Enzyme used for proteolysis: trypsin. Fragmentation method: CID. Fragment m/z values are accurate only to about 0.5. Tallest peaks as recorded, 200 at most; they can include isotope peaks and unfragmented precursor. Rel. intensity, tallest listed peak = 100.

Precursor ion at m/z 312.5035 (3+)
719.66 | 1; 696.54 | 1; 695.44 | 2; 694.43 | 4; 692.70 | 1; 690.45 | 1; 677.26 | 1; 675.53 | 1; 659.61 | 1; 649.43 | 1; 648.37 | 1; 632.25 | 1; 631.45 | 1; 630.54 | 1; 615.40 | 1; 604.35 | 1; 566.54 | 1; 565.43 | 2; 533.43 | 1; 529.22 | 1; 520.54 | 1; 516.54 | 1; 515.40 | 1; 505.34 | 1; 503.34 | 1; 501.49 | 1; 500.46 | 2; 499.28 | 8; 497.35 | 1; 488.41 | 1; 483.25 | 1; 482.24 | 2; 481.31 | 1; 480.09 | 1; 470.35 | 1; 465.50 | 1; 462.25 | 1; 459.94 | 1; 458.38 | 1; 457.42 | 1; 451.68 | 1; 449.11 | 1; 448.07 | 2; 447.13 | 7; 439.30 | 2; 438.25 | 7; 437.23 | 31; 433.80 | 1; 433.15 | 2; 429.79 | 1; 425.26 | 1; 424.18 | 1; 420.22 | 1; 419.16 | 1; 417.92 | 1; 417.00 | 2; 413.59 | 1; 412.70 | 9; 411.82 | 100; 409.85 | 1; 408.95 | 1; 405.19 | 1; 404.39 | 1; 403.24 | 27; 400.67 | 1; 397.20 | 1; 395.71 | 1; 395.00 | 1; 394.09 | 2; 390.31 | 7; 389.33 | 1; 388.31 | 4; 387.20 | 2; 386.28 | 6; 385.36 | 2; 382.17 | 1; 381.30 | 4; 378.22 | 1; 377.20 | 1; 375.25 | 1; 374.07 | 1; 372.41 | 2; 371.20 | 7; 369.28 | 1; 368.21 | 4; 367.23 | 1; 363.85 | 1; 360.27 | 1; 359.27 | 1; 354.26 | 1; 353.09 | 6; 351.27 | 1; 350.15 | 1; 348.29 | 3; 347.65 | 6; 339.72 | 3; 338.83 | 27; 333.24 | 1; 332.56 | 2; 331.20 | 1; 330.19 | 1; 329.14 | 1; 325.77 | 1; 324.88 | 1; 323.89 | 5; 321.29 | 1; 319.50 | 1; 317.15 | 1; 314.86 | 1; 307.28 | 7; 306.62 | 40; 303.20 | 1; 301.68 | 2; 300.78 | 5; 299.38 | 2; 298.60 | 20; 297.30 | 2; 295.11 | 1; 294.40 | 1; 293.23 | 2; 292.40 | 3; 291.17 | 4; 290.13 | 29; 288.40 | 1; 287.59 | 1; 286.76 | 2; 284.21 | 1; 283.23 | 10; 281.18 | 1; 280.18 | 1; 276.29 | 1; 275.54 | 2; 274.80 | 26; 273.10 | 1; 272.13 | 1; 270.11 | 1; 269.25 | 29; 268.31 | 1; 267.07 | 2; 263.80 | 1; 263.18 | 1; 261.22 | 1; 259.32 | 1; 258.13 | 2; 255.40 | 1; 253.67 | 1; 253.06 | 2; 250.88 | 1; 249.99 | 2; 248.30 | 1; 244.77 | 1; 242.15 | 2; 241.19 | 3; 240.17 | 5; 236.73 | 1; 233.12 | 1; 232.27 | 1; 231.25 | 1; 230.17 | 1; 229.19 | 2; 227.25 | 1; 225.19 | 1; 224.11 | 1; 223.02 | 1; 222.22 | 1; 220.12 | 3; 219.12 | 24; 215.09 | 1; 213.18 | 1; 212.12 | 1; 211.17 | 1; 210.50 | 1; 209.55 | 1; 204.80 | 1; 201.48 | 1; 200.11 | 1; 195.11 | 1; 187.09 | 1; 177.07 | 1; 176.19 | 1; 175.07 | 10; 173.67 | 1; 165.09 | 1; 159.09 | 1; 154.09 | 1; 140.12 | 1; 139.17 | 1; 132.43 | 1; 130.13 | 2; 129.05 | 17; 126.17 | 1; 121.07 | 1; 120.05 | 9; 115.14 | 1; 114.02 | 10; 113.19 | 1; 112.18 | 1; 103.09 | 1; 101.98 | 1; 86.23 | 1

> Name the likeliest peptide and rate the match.
[+42.0106]-AKEKFDR - 0.99

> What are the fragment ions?
| m/z | ion |
|---|---|
| 411.82 | y6^2 |
| 306.62 | precursor-H2O^3 |
| 437.23 | y3 |
| 290.13 | y2 |
| 338.83 | y5-H2O^2 |
| 274.80 | y6^3 or y4-NH3^2 |
| 219.12 | y3^2 |
| 175.07 | y1 |
| 114.02 | b1 |
| 283.23 | y4^2 |
| 120.05 | imm. F |
| 499.28 | b4 |
| 371.20 | b3 |
| 438.25 | y3+i |
| 347.65 | y5^2 |
| 323.89 | b5^2 |
| 381.30 | b6^2 |
| 694.43 | y5 |
| 565.43 | y4 |
| 500.46 | b4+i |
| 695.44 | y5+i |
| 566.54 | y4+i |

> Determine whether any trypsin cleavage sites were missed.
Uncut after K2 and K4; total 2.

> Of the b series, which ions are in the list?
b1, b3, b4, b5 and b6.

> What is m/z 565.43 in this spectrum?
m/z 565.43 = y4; the last 4 residues (KFDR), charge 1+.